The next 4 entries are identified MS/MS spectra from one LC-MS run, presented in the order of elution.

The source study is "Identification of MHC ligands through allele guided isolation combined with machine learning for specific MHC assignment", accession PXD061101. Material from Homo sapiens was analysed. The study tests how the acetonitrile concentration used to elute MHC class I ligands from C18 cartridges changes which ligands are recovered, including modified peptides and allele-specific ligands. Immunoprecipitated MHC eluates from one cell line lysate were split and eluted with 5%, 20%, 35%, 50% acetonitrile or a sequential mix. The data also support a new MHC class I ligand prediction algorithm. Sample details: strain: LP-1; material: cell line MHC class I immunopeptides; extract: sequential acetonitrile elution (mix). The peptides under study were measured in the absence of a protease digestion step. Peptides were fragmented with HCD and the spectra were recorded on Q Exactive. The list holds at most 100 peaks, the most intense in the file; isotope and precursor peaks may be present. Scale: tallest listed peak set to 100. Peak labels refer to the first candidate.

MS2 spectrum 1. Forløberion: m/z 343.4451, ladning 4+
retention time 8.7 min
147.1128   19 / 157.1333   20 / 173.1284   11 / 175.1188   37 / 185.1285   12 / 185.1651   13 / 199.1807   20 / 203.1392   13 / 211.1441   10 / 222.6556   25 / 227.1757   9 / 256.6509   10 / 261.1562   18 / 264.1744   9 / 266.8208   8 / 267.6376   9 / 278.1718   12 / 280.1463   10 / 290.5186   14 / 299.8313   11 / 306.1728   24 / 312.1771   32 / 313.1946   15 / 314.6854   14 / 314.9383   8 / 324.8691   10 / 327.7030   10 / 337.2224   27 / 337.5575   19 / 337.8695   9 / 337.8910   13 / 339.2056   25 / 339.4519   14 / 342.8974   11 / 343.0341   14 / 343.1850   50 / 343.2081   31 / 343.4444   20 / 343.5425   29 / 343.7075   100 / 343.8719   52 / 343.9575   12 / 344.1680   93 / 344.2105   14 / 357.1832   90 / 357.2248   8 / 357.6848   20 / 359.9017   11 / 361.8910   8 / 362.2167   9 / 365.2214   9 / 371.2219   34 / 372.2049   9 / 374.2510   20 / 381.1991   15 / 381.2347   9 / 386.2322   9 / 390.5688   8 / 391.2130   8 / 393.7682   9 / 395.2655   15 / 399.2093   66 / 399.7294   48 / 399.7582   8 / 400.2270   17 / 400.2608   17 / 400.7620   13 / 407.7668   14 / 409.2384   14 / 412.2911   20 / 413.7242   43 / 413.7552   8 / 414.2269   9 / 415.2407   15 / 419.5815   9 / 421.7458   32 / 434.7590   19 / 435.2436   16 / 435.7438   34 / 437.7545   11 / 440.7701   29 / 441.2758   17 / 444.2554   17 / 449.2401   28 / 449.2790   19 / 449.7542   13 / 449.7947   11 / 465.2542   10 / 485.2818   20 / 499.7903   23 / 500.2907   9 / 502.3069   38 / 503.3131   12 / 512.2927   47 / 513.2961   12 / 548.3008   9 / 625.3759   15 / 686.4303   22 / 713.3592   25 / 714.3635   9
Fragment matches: y1+ (175.1188), y4++ (256.6509), y2+ (312.1771), y5++ (313.1946), y10++++ (314.6854), y10++++ M+1 (314.9383), precursor++++ (343.4444), y3-H2O+ (381.1991), y9+++ (381.2347), y3+ (399.2093), y4+ (512.2927), y4+ M+1 (513.2961), y5+ (625.3759)
Likeliest peptide: DNM(+15.99)KKIILSHR
How sure: almost certain
Apparently also in the isolation window: KVLALQARK (3+), giving y1+ (147.1128), y3+ (374.2510), b4+ (412.2911), y4+ (502.3069), y6+ (686.4303)

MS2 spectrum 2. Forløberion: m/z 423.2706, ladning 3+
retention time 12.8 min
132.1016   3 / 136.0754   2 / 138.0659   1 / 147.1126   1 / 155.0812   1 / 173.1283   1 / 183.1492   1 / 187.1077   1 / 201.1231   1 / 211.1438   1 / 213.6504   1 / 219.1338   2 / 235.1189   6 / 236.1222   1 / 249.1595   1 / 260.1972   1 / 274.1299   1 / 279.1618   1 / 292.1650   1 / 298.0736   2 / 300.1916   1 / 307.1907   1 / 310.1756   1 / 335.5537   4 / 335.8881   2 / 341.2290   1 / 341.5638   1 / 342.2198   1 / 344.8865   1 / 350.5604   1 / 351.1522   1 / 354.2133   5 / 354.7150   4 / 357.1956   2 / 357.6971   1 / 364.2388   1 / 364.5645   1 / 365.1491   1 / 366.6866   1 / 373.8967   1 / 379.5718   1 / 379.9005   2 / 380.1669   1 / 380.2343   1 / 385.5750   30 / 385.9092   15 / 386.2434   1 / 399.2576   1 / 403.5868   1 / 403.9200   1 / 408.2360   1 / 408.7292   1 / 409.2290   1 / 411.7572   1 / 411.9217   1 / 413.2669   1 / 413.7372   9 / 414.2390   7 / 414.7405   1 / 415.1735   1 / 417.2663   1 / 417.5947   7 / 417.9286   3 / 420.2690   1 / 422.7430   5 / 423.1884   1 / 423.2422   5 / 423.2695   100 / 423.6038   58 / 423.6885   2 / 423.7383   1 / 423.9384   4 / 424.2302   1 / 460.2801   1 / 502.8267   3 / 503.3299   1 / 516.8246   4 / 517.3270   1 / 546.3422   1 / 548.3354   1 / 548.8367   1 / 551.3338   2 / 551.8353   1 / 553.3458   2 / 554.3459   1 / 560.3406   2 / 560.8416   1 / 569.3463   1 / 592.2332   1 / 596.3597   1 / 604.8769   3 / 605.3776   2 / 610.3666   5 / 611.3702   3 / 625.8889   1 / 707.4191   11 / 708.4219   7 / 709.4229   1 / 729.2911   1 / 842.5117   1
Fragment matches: y1+ (132.1016), y2-H2O+ (201.1231), b3++ (213.6504), y2+ (219.1338), b5++ (342.2198), b6-NH3++ (411.7572), precursor-H2O+++ (417.2663), precursor-NH3+++ (417.5947), precursor-NH3+++ M+1 (417.9286), b6++ (420.2690), precursor+++ (423.2695), precursor+++ M+1 (423.6038), precursor+++ M+2 (423.9384), b7-NH3++ (460.2801), b8-NH3++ (516.8246), b8-NH3++ M+1 (517.3270), b9-NH3++ (560.3406), b9-NH3++ M+1 (560.8416), y7+ (842.5117)
Likeliest peptide: RIRKERPISL
How sure: almost certain

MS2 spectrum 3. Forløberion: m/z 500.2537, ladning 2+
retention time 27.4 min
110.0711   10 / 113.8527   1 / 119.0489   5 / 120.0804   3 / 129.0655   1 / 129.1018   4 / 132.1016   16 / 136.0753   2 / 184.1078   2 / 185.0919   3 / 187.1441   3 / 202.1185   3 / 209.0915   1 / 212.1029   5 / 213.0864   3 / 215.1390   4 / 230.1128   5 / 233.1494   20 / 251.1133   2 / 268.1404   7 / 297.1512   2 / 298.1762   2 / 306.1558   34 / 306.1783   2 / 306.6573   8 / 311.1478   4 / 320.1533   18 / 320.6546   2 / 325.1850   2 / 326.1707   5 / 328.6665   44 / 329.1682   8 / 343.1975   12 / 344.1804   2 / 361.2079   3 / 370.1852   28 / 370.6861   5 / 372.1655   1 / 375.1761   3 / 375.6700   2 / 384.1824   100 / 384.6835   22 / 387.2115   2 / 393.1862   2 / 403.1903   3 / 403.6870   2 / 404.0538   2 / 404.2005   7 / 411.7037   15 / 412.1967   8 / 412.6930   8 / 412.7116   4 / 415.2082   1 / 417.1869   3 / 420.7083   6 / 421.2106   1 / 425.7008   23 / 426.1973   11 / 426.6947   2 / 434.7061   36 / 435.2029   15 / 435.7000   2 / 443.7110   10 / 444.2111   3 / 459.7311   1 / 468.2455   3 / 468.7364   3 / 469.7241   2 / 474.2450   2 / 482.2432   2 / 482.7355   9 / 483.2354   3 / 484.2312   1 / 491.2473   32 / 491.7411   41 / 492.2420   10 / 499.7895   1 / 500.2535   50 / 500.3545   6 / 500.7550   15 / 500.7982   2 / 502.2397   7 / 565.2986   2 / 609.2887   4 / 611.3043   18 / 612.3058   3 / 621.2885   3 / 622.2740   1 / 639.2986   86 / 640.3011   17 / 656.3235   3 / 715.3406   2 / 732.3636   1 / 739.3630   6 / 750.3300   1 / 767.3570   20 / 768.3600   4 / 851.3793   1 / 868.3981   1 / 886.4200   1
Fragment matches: Imm-H (110.0711), Imm-F (120.0804), y1+ (132.1016), int(QT-CO) (202.1185), int(QT-H2O) (212.1029), y2-H2O+ (215.1390), int(QT) (230.1128), y2+ (233.1494), b2-NH3+ (251.1133), b2+ (268.1404), b5-H2O++ (311.1478), b5++ (320.1533), b5++ M+1 (320.6546), y3-H2O+ (343.1975), y3-NH3+ (344.1804), y3+ (361.2079), int(FSH) (372.1655), b6-H2O++ (375.1761), b6-NH3++ (375.6700), b6++ (384.1824), b6++ M+1 (384.6835), a3+ (387.2115), b3+ (415.2082), b7-H2O++ (425.7008), b7-NH3++ (426.1973), b7-NH3++ M+1 (426.6947), b7++ (434.7061), a4+ (474.2450), b4-H2O+ (484.2312), precursor-H2O++ (491.2473), precursor-NH3++ (491.7411), precursor-NH3++ M+1 (492.2420), precursor++ (500.2535), precursor++ M+1 (500.7550), b4+ (502.2397), a5+ (611.3043), a5+ M+1 (612.3058), b5-H2O+ (621.2885), b5-NH3+ (622.2740), b5+ (639.2986), b5+ M+1 (640.3011), y6-NH3+ (715.3406), y6+ (732.3636), a6+ (739.3630), b6-NH3+ (750.3300), b6+ (767.3570), b6+ M+1 (768.3600), b7-NH3+ (851.3793), b7+ (868.3981)
Likeliest peptide: (-17.03)-QRFSHQTL
How sure: almost certain

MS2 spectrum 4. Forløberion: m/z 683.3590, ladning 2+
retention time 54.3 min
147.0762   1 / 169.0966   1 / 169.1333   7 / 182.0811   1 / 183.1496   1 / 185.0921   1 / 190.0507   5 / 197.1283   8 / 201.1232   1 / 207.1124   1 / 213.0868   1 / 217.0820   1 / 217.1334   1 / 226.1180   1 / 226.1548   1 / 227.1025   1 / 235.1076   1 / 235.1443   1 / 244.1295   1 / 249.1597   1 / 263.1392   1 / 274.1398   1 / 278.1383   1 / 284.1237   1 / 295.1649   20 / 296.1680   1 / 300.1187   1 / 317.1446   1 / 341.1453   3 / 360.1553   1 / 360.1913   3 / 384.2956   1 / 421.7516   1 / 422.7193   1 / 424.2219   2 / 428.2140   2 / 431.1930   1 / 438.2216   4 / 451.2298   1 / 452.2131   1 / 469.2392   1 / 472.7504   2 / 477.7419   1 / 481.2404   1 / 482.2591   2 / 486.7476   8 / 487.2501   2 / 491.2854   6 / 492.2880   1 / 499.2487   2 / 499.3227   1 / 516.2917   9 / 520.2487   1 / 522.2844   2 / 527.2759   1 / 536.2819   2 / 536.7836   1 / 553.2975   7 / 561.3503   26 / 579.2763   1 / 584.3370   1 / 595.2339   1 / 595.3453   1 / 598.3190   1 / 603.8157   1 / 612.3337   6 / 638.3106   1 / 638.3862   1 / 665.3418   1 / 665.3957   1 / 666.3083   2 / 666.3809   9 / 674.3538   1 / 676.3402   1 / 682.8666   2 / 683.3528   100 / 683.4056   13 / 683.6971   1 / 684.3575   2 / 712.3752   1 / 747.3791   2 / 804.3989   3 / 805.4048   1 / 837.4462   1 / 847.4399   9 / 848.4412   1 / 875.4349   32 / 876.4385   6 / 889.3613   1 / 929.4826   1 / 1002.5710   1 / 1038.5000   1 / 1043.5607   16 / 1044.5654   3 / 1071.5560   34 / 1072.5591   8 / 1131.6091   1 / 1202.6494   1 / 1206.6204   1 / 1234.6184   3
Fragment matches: int(AP) (169.0966), int(PV-CO) (169.1333), int(PV) (197.1283), a2+ (207.1124), int(GAP) (226.1180), b2+ (235.1076), int(VY-CO) (235.1443), int(VY) (263.1392), y2+ (295.1649), y2+ M+1 (296.1680), int(PVY) (360.1913), b9++ (438.2216), b10-H2O++ (477.7419), b10++ (486.7476), b10++ M+1 (487.2501), y4+ (491.2854), y4+ M+1 (492.2880), b4+ (520.2487), b11-H2O++ (527.2759), b11++ (536.2819), b11++ M+1 (536.7836), precursor-H2O++ (674.3538), b6+ (676.3402), b7+ (747.3791), b8+ (804.3989), b8+ M+1 (805.4048), a9+ (847.4399), a9+ M+1 (848.4412), b9+ (875.4349), b9+ M+1 (876.4385), y10+ (1002.5710), a11+ (1043.5607), a11+ M+1 (1044.5654), b11+ (1071.5560), b11+ M+1 (1072.5591), y11+ (1131.6091), y12+ (1202.6494), a12+ (1206.6204), b12+ (1234.6184)
Likeliest peptide: YAERVGAGAPVYL
How sure: almost certain